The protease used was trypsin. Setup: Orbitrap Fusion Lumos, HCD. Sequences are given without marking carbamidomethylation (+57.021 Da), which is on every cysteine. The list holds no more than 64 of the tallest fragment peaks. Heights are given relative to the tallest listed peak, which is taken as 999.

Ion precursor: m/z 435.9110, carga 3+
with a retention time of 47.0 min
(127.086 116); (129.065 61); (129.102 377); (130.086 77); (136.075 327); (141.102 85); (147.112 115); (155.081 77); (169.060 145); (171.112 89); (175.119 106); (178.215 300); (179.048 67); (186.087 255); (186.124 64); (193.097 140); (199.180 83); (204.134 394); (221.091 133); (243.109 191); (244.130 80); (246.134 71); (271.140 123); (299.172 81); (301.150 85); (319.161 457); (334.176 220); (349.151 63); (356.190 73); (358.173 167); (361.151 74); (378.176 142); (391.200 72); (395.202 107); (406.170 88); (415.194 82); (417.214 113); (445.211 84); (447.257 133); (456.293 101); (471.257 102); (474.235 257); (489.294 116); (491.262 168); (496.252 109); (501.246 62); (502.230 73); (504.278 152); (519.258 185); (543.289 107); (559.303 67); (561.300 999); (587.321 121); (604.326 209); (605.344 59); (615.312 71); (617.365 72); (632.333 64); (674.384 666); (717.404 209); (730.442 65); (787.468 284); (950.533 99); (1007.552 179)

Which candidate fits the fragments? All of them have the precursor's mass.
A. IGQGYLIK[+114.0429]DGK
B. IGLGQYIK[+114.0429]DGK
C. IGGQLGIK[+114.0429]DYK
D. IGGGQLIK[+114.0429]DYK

Which one? A, IGQGYLIK[+114.0429]DGK. Matching the b and y ions to the spectrum gives 14 for A, 7 for B, 5 for C and 4 for D.

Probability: 0.99
Peaks accounted for:
| m/z | ion |
|---|---|
| 147.112 | y(1)+ |
| 204.134 | y(2)+ |
| 319.161 | y(3)+ |
| 561.300 | y(4)+ |
| 674.384 | y(5)+ |
| 787.468 | y(6)+ |
| 950.533 | y(7)+ |
| 1007.552 | y(8)+ |
| 504.278 | y(8)++ |
| 171.112 | b(2)+ |
| 299.172 | b(3)+ |
| 356.190 | b(4)+ |
| 519.258 | b(5)+ |
| 632.333 | b(6)+ |
| 129.102 | y(1)-H2O+ |
| 130.086 | y(1)-NH3+ |
| 186.124 | y(2)-H2O+ |
| 301.150 | y(3)-H2O+ |
| 543.289 | y(4)-H2O+ |
| 559.303 | y(9)-H2O++ |
| 501.246 | b(5)-H2O+ |
| 502.230 | b(5)-NH3+ |
| 615.312 | b(6)-NH3+ |
| 491.262 | a(5)+ |
| 186.087 | int(GQ) |
| 193.097 | int(GY-CO) |
| 221.091 | int(GY) |
| 243.109 | int(GQG) |
| 334.176 | int(GYL) |
| 349.151 | int(QGY) |
| 358.173 | int(K[+114.0429]D) |
| 406.170 | int(GQGY) |
| 415.194 | int(K[+114.0429]DG) |
| 447.257 | int(GYLI) |
| 471.257 | int(IK[+114.0429]D) |
| 136.075 | immonium Y |